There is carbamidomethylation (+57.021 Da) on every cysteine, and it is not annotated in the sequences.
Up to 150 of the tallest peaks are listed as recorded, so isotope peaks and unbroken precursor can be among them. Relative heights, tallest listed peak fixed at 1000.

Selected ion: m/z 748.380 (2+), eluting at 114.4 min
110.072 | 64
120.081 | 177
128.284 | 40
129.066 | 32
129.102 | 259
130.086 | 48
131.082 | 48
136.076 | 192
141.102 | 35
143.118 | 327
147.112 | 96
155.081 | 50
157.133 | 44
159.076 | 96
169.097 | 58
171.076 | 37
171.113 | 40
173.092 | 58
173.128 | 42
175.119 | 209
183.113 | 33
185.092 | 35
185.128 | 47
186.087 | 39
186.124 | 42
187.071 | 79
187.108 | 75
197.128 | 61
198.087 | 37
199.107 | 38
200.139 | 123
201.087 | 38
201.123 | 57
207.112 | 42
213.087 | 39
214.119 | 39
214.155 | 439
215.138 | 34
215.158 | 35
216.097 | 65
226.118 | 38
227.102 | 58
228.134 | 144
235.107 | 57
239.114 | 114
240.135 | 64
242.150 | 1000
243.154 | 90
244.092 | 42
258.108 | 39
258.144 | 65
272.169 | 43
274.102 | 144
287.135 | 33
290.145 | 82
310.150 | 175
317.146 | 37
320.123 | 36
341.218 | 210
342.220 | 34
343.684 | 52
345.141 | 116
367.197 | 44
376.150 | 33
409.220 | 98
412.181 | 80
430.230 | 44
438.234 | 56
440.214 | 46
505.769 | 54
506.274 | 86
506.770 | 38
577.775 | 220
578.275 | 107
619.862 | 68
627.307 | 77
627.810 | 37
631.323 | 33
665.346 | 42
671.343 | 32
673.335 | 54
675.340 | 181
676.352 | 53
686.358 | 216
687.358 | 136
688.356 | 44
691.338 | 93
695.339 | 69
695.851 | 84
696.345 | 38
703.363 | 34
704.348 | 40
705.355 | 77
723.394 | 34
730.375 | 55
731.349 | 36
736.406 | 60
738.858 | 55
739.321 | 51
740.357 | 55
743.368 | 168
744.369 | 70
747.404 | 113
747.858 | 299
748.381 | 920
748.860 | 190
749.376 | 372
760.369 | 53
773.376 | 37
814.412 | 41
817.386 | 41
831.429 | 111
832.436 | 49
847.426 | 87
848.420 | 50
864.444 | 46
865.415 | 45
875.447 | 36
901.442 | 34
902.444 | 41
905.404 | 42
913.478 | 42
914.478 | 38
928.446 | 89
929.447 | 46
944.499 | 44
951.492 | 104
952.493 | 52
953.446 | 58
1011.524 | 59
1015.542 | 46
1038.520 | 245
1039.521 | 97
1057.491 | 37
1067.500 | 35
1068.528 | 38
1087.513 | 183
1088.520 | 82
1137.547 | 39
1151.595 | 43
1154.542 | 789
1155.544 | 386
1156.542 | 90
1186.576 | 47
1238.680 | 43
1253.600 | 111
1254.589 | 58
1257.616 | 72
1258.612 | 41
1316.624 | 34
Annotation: 147.112 (y1+ +K) | 367.197 (y3+ +GY) | 438.234 (y4+ +A) | 736.406 (y7+ +ANI) | 864.444 (y8+ +Q) | 951.492 (y9+ +S) | 1038.520 (y10+ +S) | 1151.595 (y11+ +L) | 159.076 (b2+ +SA) | 274.102 (b3+ +D) | 345.141 (b4+ +A) | 1186.576 (b13+) | 129.102 (y1-H2O+) | 130.086 (y1-NH3+) | 847.426 (y8-NH3+) | 695.851 (y14-H2O++) | 440.214 (b5-H2O+) | 131.082 (a2+) | 317.146 (a4+) | 136.076 (imm. Y) | 952.493 (y9+ iso1) | 1039.521 (y10+ iso1)
Candidate: SADALSSQANIAGYK
Match probability: 90%
Modifications: none | Calculated mass: 1494.7314 Da | Explained intensity: 14% | Bond coverage: 11 of 14 | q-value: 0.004 | Precursor neutral mass: 1494.745 Da | Peptide ends: one end was not made by the enzyme | Order taken from the database: S1-A2, A9-I11

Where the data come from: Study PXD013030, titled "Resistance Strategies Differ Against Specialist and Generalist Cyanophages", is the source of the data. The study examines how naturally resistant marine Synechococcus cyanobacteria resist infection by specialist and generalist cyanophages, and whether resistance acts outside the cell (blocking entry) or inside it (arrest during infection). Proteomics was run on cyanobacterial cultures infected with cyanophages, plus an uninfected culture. The sample was digested using trypsin. Run on Q Exactive, fragmented with HCD.